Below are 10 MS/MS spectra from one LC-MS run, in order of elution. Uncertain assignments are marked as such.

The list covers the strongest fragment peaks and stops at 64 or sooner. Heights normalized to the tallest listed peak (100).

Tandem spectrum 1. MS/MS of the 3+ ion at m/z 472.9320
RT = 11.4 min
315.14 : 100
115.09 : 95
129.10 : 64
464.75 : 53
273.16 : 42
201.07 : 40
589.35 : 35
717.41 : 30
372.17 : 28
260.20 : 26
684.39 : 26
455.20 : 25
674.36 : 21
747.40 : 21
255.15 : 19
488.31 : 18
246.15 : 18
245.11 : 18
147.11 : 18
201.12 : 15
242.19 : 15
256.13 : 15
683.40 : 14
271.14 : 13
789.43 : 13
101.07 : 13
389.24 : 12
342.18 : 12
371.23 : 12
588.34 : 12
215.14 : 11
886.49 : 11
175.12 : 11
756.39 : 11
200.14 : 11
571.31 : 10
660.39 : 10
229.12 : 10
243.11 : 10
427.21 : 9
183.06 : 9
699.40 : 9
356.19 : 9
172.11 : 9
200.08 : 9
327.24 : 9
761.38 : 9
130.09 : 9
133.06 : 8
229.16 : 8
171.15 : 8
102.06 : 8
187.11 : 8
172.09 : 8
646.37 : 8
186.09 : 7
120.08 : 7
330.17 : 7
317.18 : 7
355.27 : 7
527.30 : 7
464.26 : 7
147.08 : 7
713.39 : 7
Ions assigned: 147.11 is y1 +K, 260.20 is y2 +I, 389.24 is y3 +E, 488.31 is y4 +V, 589.35 is y5 +T, 660.39 is y6 +A, 717.41 is y7 +G, 200.14 is b2 +AK, 571.31 is b5 +LEE, 756.39 is b7 +QG, 129.10 is y1-H2O, 130.09 is y1-NH3, 242.19 is y2-H2O, 371.23 is y3-H2O, 699.40 is y7-H2O, 101.07 is imm(Q), 102.06 is imm(E)
Call: AKLEEQGATVEIK as its M+1 isotope 99%
Mods: none; Formula: C61H106N16O22

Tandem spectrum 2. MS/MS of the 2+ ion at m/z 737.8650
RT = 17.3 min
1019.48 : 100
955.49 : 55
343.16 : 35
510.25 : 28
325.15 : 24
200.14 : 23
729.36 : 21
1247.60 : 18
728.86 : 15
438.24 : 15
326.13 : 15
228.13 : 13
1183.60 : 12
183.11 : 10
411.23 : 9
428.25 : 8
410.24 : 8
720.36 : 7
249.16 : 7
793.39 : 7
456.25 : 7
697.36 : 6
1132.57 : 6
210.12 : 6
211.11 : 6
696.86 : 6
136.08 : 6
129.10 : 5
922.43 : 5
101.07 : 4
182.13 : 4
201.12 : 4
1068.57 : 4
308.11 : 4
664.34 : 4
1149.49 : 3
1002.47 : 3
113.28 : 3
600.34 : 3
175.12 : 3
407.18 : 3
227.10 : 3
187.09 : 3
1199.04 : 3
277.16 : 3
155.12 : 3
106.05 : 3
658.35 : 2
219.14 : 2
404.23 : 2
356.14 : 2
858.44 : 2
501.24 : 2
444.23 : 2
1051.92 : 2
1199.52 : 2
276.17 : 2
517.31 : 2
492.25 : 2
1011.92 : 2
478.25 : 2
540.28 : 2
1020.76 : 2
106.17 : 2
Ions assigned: 175.12 is y1 +R, 276.17 is y2 +T, 404.23 is y3 +Q, 517.31 is y4 +I, 664.34 is y5 +M(+15.99), 793.39 is y6 +E, 922.43 is y7 +E, 1019.48 is y8 +P, 510.25 is y8 2+, 1132.57 is y9 +I, 1247.60 is y10 +D, 228.13 is b2 +QV, 343.16 is b3 +D, 456.25 is b4 +I, 600.34 is y5-CH4SO, 858.44 is y7-CH4SO, 955.49 is y8-CH4SO, 1002.47 is y8-NH3, 478.25 is y8-CH4SO 2+, 501.24 is y8-H2O 2+, 1068.57 is y9-CH4SO, 1183.60 is y10-CH4SO, 210.12 is b2-H2O, 211.11 is b2-NH3, 325.15 is b3-H2O, 326.13 is b3-NH3, 438.24 is b4-H2O, 101.07 is a1, 200.14 is a2, 428.25 is a4, 728.86 is parent-H2O 2+, 227.10 is int PE, 356.14 is int PEE, 729.36 is parent-H2O 2+ isotope
Call: QVDIPEEM(+15.99)IQTR 99%
Mods: oxidation on M8; Formula: C61H103N17O23S; Mass error: +1.4 ppm; Termini: one end was not made by the enzyme

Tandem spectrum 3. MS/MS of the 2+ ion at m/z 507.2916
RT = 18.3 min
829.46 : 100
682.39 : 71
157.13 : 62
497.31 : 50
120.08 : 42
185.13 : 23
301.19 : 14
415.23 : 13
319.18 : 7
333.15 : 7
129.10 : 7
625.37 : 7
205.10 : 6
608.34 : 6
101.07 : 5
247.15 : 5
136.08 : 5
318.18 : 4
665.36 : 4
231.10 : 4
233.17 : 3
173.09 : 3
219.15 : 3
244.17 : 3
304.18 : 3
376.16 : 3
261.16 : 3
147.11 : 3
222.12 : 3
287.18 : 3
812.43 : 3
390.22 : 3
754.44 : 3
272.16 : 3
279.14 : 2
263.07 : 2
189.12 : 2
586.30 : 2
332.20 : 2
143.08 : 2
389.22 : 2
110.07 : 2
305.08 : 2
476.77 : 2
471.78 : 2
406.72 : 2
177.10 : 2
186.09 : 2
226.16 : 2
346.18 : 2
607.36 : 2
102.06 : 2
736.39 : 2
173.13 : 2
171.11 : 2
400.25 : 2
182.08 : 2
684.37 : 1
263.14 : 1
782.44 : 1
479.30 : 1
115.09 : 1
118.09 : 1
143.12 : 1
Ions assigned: 147.11 is y1 +K, 244.17 is y2 +P, 301.19 is y3 +G, 400.25 is y4 +V, 497.31 is y5 +P, 625.37 is y6 +Q, 682.39 is y7 +G, 829.46 is y8 +F, 415.23 is y8 2+, 471.78 is y9 2+ +L, 185.13 is b2 +AL, 332.20 is b3 +F, 389.22 is b4 +G, 129.10 is y1-H2O, 226.16 is y2-H2O, 608.34 is y6-NH3, 665.36 is y7-NH3, 812.43 is y8-NH3, 406.72 is y8-NH3 2+, 157.13 is a2, 177.10 is int FG-CO, 186.09 is int GQ, 205.10 is int FG, 233.17 is int LF-CO, 261.16 is int LF, 318.18 is int LFG, 333.15 is int FGQ, 101.07 is imm(Q), 120.08 is imm(F)
Call: ALFGQPVGPK 99%
Mods: none; Formula: C48H76N12O12; Mass error: -1.9 ppm; Termini: one end was not made by the enzyme

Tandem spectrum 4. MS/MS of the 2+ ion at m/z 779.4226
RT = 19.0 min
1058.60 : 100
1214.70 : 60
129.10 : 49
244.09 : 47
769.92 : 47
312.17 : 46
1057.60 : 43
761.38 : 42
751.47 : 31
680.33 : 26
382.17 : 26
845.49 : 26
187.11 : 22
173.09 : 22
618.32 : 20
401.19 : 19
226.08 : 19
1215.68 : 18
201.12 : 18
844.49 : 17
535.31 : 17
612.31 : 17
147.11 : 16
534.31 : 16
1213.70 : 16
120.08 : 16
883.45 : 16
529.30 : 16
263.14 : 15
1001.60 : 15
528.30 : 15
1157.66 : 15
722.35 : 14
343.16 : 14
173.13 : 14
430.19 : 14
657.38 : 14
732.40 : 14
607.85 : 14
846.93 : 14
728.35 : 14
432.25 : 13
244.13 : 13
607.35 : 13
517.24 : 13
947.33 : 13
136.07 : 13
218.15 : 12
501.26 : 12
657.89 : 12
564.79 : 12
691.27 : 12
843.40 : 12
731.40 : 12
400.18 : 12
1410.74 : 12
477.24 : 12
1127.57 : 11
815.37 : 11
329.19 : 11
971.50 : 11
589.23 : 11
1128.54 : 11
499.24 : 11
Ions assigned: 147.11 is y1 +K, 432.25 is y3 +RE, 618.32 is y5 +AD, 731.40 is y6 +L, 844.49 is y7 +L, 1057.60 is y10 +GGV, 529.30 is y10 2+, 1213.70 is y12 +GV, 607.35 is y12 2+, 244.09 is b2 +EN, 343.16 is b3 +V, 400.18 is b4 +G, 129.10 is y1-H2O, 226.08 is b2-H2O, 382.17 is b4-H2O, 769.92 is parent-NH3 2+, 732.40 is y6 isotope, 845.49 is y7 isotope, 1058.60 is y10 isotope, 1214.70 is y12 isotope
Call: ENVGVGGVLLADREK as its M+2 isotope 90%
Mods: none; Formula: C66H114N20O23

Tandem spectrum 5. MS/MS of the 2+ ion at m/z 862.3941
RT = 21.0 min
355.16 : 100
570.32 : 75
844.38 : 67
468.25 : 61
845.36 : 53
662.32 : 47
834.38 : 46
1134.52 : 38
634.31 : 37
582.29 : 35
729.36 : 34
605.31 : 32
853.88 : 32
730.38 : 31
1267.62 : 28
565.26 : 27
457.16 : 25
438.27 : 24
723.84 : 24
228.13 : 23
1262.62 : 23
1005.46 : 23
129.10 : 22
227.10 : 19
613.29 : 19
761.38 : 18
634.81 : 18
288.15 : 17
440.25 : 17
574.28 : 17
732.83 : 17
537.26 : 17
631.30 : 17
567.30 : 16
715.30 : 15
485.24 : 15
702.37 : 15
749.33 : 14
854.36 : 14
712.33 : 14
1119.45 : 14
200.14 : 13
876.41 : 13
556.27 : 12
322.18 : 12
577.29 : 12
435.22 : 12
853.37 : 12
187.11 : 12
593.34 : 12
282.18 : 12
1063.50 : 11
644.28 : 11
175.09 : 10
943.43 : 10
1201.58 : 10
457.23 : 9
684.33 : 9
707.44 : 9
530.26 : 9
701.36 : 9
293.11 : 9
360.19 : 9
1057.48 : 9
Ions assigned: 322.18 is y2 +FR, 605.31 is y5 +PGE, 943.43 is y8 +SNH, 1057.48 is y9 +N, 1267.62 is y11 +PL, 634.31 is y11 2+, 749.33 is y13 2+ +DD, 227.10 is b2 +PE, 457.16 is b4 +DD, 853.37 is parent-H2O 2+, 853.88 is parent-NH3 2+
Call: PEDDPLNSNHPGEFR 55% or anything else 45%

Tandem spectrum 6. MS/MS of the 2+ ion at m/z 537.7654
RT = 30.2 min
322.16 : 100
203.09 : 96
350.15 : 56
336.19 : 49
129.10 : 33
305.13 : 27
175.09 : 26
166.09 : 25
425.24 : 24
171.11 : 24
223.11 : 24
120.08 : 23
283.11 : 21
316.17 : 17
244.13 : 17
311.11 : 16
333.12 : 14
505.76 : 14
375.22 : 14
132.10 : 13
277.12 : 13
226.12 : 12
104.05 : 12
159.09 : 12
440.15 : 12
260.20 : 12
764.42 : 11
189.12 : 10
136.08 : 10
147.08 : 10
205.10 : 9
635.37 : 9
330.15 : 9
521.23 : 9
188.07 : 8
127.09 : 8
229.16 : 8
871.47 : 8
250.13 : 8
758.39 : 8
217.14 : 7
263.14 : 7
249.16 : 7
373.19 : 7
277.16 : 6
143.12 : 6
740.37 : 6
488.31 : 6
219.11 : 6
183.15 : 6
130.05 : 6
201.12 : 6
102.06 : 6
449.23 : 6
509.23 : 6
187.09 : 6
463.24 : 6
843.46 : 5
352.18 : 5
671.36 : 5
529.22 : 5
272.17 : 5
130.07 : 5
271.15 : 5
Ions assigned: 132.10 is y1 +L, 260.20 is y2 +K, 375.22 is y3 +D, 488.31 is y4 +I, 635.37 is y5 +F, 764.42 is y6 +E, 311.11 is b2 +M(+15.99)Y, 440.15 is b3 +E, 283.11 is a2, 505.76 is parent-CH4SO 2+, 102.06 is imm(E), 104.05 is imm(M), 120.08 is imm(F), 136.08 is imm(Y)
Call: M(+15.99)YEFIDKL 90%
Mods: oxidation on M1; Formula: C50H75N9O15S; Mass error: +5.5 ppm; Termini: one end was not made by the enzyme

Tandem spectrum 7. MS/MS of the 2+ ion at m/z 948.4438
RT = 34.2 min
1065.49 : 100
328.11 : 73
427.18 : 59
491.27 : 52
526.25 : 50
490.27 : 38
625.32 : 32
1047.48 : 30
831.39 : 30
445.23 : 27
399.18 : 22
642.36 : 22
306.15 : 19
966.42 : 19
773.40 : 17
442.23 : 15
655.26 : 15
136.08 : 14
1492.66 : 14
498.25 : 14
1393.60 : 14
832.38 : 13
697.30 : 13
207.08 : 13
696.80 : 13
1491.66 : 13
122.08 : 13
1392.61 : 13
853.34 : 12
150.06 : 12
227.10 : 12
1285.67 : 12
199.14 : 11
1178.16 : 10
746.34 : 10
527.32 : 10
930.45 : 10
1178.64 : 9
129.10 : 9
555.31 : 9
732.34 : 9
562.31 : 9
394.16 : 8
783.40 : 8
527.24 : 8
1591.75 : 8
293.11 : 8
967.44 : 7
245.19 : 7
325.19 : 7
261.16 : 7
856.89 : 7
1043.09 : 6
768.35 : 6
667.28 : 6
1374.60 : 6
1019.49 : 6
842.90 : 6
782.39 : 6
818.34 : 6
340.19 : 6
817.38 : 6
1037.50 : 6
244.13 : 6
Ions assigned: 150.06 is y1 +M, 207.08 is y2 +G, 306.15 is y3 +V, 831.39 is y8, 930.45 is y9 +V, 293.11 is b2 +EY, 667.28 is b5 +MDK, 853.34 is b7 +GE, 966.42 is b8 +L, 1065.49 is b9 +V, 1392.61 is b12 +PDD, 696.80 is b12 2+, 1491.66 is b13 +V, 746.34 is b13 2+, 1047.48 is b9-H2O, 1374.60 is b12-H2O, 1037.50 is a9, 328.11 is int PDD, 427.18 is int VPDD, 526.25 is int PDDVV, 625.32 is int PDDVVV, 136.08 is imm(Y), 697.30 is b12 2+ isotope, 1492.66 is b13 isotope
Call: EYMDKGELVPDDVVVGM 99%
Mods: none; Formula: C82H130N18O29S2; Mass error: +2.0 ppm; Termini: one end was not made by the enzyme

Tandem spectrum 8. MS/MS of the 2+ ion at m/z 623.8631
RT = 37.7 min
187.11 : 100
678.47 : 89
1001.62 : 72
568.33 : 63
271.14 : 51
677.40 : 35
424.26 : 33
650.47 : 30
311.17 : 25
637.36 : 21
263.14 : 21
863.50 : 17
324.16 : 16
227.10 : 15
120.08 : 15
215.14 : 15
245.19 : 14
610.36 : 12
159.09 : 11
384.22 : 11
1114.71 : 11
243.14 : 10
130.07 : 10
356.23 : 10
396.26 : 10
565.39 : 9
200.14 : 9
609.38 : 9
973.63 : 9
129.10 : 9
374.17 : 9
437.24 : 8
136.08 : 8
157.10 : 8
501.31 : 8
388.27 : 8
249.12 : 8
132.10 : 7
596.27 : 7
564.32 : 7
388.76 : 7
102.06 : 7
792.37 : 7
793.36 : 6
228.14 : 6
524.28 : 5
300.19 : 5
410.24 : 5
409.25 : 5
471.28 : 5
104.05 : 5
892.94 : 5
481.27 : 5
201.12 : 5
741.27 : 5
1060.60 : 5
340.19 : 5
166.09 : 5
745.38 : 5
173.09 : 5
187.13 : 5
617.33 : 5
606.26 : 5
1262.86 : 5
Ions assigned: 187.11 is y2 +PA, 300.19 is y3 +L, 610.36 is y6 +PVN, 863.50 is y9 +PGV, 157.10 is b2 +GV, 271.14 is b3 +N, 384.22 is b4 +L, 481.27 is b5 +P, 637.36 is b7 +GV, 1060.60 is b11, 129.10 is a2, 356.23 is a4, 609.38 is a7, 311.17 is int PVN, 410.24 is int VPVN, 424.26 is int VNLP, 564.32 is int PGVPVN
Call: GVNLPGVPVNLPA 99%
Mods: none; Formula: C57H95N15O16; Mass error: +2.8 ppm; Termini: one end was not made by the enzyme

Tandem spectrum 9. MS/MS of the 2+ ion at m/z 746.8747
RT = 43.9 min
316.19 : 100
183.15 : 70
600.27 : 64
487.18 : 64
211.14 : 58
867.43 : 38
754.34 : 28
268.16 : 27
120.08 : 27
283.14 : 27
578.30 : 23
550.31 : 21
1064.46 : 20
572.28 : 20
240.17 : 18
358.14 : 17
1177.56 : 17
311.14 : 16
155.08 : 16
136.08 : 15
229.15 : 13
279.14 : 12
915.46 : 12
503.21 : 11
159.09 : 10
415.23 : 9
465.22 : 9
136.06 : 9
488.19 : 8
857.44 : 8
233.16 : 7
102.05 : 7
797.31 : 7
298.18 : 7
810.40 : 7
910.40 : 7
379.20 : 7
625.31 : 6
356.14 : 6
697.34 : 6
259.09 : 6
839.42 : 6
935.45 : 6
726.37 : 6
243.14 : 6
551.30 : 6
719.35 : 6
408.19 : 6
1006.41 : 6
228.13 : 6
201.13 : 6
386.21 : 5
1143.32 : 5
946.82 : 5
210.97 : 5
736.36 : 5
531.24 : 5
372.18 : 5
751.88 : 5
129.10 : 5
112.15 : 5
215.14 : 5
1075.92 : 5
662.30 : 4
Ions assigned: 316.19 is y3 +PIS, 915.46 is y8, 311.14 is b2 +FY, 408.19 is b3 +P, 465.22 is b4 +G, 578.30 is b5 +I, 935.45 is b8 +PME, 1064.46 is b9 +E, 1177.56 is b10 +I, 201.13 is y2-H2O, 298.18 is y3-H2O, 283.14 is a2, 550.31 is a5, 268.16 is int PGI, 358.14 is int PME, 372.18 is int EEI, 487.18 is int PMEE, 600.27 is int PMEEI, 625.31 is int PGIPME, 102.05 is imm(E), 120.08 is imm(F), 136.08 is imm(Y)
Call: FYPGIPMEEIPIS 99%
Mods: none; Formula: C71H105N13O20S; Mass error: +1.9 ppm; Termini: one end was not made by the enzyme

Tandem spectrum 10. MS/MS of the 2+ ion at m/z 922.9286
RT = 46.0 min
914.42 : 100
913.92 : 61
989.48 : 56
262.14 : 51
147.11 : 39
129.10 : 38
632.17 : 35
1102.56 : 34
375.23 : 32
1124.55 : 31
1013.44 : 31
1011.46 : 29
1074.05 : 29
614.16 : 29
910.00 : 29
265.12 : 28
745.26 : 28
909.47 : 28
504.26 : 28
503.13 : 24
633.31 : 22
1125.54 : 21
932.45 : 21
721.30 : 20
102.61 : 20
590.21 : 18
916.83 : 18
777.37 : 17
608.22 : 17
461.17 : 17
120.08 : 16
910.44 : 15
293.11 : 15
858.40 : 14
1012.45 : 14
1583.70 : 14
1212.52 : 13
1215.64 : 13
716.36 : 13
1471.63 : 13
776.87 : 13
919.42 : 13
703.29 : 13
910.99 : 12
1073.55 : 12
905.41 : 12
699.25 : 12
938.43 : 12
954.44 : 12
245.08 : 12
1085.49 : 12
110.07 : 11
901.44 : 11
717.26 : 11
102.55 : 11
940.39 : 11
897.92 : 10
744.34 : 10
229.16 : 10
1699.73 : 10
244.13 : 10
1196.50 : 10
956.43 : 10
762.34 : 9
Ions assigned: 147.11 is y1 +K, 262.14 is y2 +D, 375.23 is y3 +L, 504.26 is y4 +E, 633.31 is y5 +E, 762.34 is y6 +E, 932.45 is y8 +GL, 989.48 is y9 +G, 1102.56 is y10 +L, 1215.64 is y11 +I, 776.87 is y14 2+ +AD(+21.98)E, 858.40 is y15 2+ +Y, 293.11 is b2 +EY, 1212.52 is b11, 1583.70 is b14 +EEL, 129.10 is y1-H2O, 244.13 is y2-H2O, 744.34 is y6-H2O, 265.12 is a2, 913.92 is parent-H2O 2+, 914.42 is parent-NH3 2+, 777.37 is y14 2+ isotope
Call: EYADEILGGLEEELDK with a sodium ion in place of a proton (+21.982 Da); the site is not settled 90%

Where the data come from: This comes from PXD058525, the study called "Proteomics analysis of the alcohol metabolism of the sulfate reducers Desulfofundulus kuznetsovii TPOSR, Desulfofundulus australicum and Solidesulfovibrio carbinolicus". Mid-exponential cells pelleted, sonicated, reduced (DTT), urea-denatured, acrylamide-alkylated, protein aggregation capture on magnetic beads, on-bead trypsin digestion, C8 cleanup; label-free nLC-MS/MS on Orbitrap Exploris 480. Recorded for this sample: organism: Desulfofundulus kuznetsovii; strain: TPOSR; material: cells; genotype: wild type; treatment: electron donor: lactate (control); dose: 20 mM; time: mid-exponential phase; setting: 55 °C. Cleaved with trypsin. MS2 spectra: HCD, acquired on Orbitrap Exploris 480.